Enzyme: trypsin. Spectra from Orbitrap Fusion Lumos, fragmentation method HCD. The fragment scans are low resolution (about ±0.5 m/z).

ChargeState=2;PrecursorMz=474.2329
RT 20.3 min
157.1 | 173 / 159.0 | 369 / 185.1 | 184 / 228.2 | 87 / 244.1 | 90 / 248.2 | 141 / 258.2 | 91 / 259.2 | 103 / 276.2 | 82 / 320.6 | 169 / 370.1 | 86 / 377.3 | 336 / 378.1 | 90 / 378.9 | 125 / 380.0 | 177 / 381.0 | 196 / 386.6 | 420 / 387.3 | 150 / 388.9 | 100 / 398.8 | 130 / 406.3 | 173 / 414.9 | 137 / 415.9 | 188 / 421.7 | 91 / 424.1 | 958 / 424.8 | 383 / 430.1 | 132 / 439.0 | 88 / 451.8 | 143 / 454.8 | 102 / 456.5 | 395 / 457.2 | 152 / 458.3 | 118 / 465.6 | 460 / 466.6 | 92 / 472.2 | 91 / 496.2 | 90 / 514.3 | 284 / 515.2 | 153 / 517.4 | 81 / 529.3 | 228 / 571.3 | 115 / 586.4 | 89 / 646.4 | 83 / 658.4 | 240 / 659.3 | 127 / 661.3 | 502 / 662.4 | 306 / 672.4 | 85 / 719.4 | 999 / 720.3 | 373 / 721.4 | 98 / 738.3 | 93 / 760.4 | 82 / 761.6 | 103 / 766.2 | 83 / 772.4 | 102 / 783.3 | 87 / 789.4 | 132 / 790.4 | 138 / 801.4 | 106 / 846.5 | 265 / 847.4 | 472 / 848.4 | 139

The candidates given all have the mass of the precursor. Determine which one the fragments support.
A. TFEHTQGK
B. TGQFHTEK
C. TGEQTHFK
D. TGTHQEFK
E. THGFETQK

(B)

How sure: 99%
Ion assignments: y7 2+ (424.1); y5 (661.3); precursor-H2O 2+ (465.6); b2 (159.0); y3 (377.3); y4 (514.3); y7 (846.5); y6 (789.4); b5 (571.3); b7 (801.4); a3 or y2-NH3 (259.2); y6-NH3 (772.4); b6 (672.4); y2 (276.2)